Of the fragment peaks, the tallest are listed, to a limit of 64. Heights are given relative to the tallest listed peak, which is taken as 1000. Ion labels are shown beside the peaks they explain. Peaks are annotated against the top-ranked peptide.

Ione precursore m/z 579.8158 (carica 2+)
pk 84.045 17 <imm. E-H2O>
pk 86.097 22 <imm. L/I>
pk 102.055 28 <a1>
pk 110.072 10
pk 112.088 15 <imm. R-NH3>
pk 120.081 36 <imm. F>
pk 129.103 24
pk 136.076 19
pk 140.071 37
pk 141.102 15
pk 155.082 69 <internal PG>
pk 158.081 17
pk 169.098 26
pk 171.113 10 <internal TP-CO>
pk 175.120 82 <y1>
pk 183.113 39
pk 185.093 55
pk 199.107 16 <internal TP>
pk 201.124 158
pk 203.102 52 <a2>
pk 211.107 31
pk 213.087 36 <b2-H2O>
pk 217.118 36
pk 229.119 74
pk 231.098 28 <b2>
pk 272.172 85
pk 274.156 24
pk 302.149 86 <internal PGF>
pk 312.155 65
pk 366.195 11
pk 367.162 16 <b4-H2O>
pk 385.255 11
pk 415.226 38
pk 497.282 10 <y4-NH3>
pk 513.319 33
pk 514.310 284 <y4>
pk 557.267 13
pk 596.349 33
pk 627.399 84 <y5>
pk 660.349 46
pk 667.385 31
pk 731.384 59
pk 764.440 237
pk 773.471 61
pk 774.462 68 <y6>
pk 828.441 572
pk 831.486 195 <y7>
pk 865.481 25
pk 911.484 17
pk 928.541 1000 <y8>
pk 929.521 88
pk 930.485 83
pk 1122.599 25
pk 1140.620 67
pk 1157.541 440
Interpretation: ETPGFLPNKR 99%
Mods: none
Share of listed intensity explained: 45%
Bonds covered: 6 of 9
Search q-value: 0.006
Protein: Tetratricopeptide repeat protein 13 (TTC13, Q8NBP0)
Protein positions: 517-526
Species: Homo sapiens
Neutral mass: 1157.617 Da

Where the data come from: The biological source of the sample is Homo sapiens. The peptides were analyzed without enzymatic digestion. Note that the instrument was orbitrap.